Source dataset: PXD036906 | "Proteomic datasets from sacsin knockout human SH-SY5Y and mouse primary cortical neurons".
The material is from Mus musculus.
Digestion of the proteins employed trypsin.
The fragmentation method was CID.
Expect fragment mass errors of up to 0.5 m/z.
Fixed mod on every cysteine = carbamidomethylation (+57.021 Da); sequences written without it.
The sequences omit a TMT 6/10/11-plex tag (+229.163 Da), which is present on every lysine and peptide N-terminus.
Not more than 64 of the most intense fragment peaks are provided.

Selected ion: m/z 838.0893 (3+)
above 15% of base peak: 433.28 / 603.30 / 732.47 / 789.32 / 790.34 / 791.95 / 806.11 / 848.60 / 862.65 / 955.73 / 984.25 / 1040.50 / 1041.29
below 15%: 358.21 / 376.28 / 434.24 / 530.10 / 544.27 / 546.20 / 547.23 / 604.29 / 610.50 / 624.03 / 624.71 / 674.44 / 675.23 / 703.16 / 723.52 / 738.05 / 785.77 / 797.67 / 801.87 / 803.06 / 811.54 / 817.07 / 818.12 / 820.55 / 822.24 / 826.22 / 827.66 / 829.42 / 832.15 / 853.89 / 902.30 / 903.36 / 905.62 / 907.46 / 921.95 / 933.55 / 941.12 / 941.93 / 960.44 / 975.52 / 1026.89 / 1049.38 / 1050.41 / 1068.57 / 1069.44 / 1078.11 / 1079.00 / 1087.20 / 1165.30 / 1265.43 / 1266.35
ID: QPTFCSHCTDFIWGIGK (confidence 99%)
Mods: only the fixed ones; Molecular formula: C108[13C]8H172N26[15N]2O30S2; Explained intensity: 70%; Neutral mass: 2511.246 Da; Stretches of unproven order: P2-F4, C5-C8, T9-D10
Fragment annotation: y1 376.28, y2 433.28, y3 546.20, y4 603.30, y5 789.32, y6 902.30, y7 1049.38, y9 1265.43, y16²⁺ 1078.11, b4 703.16, b10²⁺ 732.47, b11²⁺ 806.11, b12²⁺ 862.65, b13²⁺ 955.73, b14²⁺ 984.25, b15²⁺ 1040.50, y2+i 434.24, y3+i 547.23, y4+i 604.29, y5+i 790.34, y6+i 903.36, y7+i 1050.41, y9+i 1266.35